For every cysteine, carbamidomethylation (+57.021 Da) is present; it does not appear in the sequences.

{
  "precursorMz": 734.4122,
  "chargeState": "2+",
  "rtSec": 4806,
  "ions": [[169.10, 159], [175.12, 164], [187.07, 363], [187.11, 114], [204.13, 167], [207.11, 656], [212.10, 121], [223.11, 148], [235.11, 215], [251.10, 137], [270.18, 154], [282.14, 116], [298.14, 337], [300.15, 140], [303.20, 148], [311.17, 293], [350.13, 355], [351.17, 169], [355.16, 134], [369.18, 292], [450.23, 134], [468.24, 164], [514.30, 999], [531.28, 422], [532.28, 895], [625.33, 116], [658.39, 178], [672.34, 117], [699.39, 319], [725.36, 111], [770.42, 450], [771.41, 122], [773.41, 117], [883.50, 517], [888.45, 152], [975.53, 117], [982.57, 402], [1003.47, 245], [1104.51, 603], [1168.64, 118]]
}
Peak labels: 187.07 b2, 187.11 y2-NH3, 204.13 y2, 212.10 internal PN, 282.14 b3-H2O, 300.15 b3, 303.20 y3, 311.17 internal PNV, 369.18 b4-H2O, 468.24 b5-H2O, 514.30 y5, 625.33 y6-NH3, 699.39 y7, 770.42 y8, 883.50 y9, 982.57 y10
Call: EGLSVVLAGQPNVGK
How sure: confident, 99%
Elemental formula: C64H110N18O21; Mass error: +0.4 ppm; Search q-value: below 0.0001; From protein: tRNA modification GTPase MnmE (mnmE, Q1LH94); Position in protein: 219-233
Apparently also in the isolation window: YSITDDDVAELAR (2+, m/z 734.35): 175.12 y1, 251.10 b2, 658.39 y6, 888.45 y8, 1003.47 y9, 1104.51 y10

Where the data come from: The sample material stems from Cupriavidus metallidurans CH34. Recorded for this sample: medium: Tris-buffered mineral salt medium with sodium gluconate. The proteins had been digested by trypsin. Acquisition: HCD on Orbitrap Exploris 480.